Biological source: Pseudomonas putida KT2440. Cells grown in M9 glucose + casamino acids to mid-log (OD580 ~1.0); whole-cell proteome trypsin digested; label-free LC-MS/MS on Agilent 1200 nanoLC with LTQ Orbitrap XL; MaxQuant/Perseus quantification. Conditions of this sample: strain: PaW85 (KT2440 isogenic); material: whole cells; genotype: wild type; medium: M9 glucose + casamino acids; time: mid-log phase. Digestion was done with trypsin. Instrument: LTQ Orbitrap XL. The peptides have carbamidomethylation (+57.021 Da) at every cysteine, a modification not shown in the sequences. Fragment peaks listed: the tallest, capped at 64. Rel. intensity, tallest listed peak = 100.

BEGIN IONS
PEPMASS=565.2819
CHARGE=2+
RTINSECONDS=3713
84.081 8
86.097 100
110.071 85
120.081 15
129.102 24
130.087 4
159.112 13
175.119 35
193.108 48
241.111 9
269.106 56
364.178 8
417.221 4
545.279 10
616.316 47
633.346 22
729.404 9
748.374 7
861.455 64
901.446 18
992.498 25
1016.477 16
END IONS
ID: HMLDGSWKR (99%)
Modified residues: none | Calculated monoisotopic mass: 1128.5498 Da | Cleavages seen: 5 of 8 | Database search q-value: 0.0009 | From protein: Beta-ketoacyl-acyl-carrier-protein synthase I (PP_4379, Q88ES4) | Location: 281-289 | Precursor neutral mass: 1128.549 Da
Peak labels: {"y1 +R": 175.12, "y5": 633.35, "y6 +D": 748.37, "y7 +L": 861.46, "y8 +M": 992.50, "b2 +HM": 269.11, "y5-NH3": 616.32, "b3-H2O": 364.18, "a2": 241.11, "imm. K-NH3": 84.08, "imm. L/I": 86.10, "imm. H": 110.07}